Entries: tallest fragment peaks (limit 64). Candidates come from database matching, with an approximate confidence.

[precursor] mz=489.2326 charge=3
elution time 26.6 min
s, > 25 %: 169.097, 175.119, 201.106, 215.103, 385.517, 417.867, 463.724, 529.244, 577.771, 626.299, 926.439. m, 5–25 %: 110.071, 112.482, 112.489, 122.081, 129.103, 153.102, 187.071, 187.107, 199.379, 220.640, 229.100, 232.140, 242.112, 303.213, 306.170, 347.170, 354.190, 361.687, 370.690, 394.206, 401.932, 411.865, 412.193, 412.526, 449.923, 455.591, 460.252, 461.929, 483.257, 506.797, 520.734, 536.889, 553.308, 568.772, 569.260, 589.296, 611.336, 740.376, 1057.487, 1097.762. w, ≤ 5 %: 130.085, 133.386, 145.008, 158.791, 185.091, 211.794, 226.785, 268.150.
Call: VDPPMGEEGNHKR
Probability: 99%
PTMs: none; Formula: C60H96N20O21S; Monoisotopic mass: 1464.6780 Da; Mass error: -1.4 ppm; Bonds covered: 9 of 12; Order not fixed by the main ion series: V1-D2, G6-E7, G9-N10
Assigned peaks: 110.071 Imm-H; 175.119 y1; 187.071 internal GE; 187.107 a2; 201.106 internal PM-CO; 215.103 b2; 220.640 y3^2; 229.100 internal PM; 303.213 y2; 306.170 y5^2; 361.687 y6-H2O^2; 370.690 y6^2; 385.517 y10^3; 417.867 y11^3; 463.724 y8^2; 520.734 y9-NH3^2; 529.244 y9^2; 568.772 y10-H2O^2; 569.260 y10-NH3^2; 577.771 y10^2; 611.336 y5; 626.299 y11^2; 740.376 y6; 926.439 y8; 1057.487 y9

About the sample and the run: Material from Homo sapiens was analysed. Proteins were cut into peptides with trypsin. Fragmentation method: HCD.